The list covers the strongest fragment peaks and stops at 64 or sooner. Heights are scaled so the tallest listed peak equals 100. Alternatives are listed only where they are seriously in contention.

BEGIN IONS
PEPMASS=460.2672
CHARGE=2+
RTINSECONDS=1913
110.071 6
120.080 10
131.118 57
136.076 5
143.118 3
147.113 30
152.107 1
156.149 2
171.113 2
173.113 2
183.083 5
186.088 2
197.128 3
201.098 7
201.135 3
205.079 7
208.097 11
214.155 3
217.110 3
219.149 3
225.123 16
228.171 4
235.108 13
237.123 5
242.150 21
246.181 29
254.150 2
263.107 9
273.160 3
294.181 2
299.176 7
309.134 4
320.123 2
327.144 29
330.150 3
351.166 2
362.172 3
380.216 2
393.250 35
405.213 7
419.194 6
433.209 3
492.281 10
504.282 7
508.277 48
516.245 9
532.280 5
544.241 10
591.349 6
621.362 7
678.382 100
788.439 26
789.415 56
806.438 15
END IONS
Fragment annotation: 678.382 y6 | 789.415 y7-NH3 | 508.277 y4 | 393.250 y3 | 147.113 y1 | 246.181 y2 | 242.150 b2 | 225.123 b2-NH3 | 806.438 y7 | 120.080 F immonium | 621.362 y5 | 228.171 y2-H2O | 143.118 int GL-CO | 433.209 int GLN(+0.98)F | 214.155 a2 | 362.172 int N(+0.98)FV | 186.088 int QG | 171.113 int GL
Assignment: LQGLN(+0.98)FVK
Estimated probability: 99%
Not ruled out: none in contention
Theoretical neutral mass: 918.5175 Da | Error: +2.6 ppm | Explained intensity: 58% | Cleavages seen: 7 of 7 | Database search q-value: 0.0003 | Precursor neutral mass: 918.520 Da | Residues the ladder does not order: none

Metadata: Peptides were produced with trypsin as the protease.